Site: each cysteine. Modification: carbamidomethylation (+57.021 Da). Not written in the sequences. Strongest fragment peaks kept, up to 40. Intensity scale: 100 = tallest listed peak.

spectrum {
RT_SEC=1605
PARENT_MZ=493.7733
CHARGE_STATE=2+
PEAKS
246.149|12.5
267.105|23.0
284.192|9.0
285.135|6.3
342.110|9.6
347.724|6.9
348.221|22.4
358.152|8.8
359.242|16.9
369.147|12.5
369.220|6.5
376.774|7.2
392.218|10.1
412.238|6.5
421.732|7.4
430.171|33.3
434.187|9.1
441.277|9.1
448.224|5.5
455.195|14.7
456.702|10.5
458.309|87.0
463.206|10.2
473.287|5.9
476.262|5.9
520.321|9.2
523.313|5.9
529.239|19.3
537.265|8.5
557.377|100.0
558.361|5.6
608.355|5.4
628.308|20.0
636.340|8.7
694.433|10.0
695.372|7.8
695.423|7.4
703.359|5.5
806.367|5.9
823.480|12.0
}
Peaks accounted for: 359.242 y3 +IAR, 458.309 y4 +V, 557.377 y5 +V, 694.433 y6 +H, 347.724 y6(2+), 823.480 y7 +E, 412.238 y7(2+), 430.171 b3 +YEH, 529.239 b4 +V, 628.308 b5 +V, 441.277 y4-NH3
Assignment: YEHVVIAR, 99%
Theoretical neutral mass: 985.5345 Da | Error: -2.5 ppm | Cleavages seen: 5 of 7 | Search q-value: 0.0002 | Protein match: Small ribosomal subunit protein bS6 (rpsF, B8GVN6) | Taxon: Caulobacter vibrioides | Observed mass: 985.532 Da | Termini: one end was not made by the enzyme | Residues whose order the peaks leave open: I6-R8

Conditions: Sample source (organism): Caulobacter vibrioides NA1000. Experimental condition: strain: NA1000; material: whole cells. Digestion protease: trypsin. Spectra were acquired on timsTOF Pro.